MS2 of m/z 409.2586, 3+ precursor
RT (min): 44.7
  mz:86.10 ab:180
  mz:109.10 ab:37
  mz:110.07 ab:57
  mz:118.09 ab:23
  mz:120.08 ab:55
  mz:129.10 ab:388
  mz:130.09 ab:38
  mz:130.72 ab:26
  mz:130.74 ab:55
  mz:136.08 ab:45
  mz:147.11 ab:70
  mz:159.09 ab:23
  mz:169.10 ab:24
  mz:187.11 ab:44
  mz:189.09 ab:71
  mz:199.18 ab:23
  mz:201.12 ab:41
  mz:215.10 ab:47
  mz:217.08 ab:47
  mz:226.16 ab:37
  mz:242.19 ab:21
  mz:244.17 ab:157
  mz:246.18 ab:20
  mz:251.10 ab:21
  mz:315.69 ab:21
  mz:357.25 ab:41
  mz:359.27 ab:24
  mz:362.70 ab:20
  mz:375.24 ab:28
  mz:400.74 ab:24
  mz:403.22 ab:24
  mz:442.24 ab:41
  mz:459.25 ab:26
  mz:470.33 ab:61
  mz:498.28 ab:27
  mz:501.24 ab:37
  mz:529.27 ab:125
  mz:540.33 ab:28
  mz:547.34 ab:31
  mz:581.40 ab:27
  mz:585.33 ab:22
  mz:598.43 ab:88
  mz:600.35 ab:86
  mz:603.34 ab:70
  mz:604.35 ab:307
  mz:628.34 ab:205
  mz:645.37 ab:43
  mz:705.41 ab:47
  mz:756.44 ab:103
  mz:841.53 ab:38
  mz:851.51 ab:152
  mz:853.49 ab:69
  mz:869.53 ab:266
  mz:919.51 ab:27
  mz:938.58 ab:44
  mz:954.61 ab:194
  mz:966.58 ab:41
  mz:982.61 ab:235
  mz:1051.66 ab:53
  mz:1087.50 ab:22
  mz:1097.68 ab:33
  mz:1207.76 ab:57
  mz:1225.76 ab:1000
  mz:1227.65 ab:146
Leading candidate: GRVESVKILPK
Assignment confidence: very high
Competing matches: none in contention
Modified residues: none; Chemical formula: C55H100N16O15; Calculated monoisotopic mass: 1224.7554 Da; Matched intensity: 65%; Cleavages seen: 7 of 10; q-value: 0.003; Protein match: Msx2-interacting protein (SPEN, Q96T58); Precursor neutral mass: 1224.754 Da; Stretches of unproven order: G1-E4
Marked peaks:
147.11,y1
244.17,y2
357.25,y3
470.33,y4
598.43,y5
442.24,b4
529.27,b5
628.34,b6
756.44,b7
869.53,b8
982.61,b9
540.33,b10^2+
129.10,y1-H2O
130.09,y1-NH3
226.16,y2-H2O
581.40,y5-NH3
851.51,b8-H2O
600.35,a6
841.53,a8
954.61,a9
1225.76,p
86.10,immonium L/I

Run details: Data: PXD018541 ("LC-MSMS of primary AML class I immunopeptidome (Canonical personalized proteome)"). The analysed material came from Homo sapiens. The study sought tumor-specific antigens for an anti-leukemia vaccine by deep profiling of MHC class I-presented peptides from primary acute myeloid leukemia samples of 19 patients. Immunopeptidomes were searched against personalized canonical proteomes derived from each patient's RNA sequencing. One patient sample was expanded as a xenograft tumor in immunodeficient mice. Sample details: material: xenograft tumor from NSG mouse; clinical group: acute myeloid leukemia; extract: MHC class I peptides. Which protease was used? None; the peptides were measured undigested. The peptides were measured on Q Exactive HF.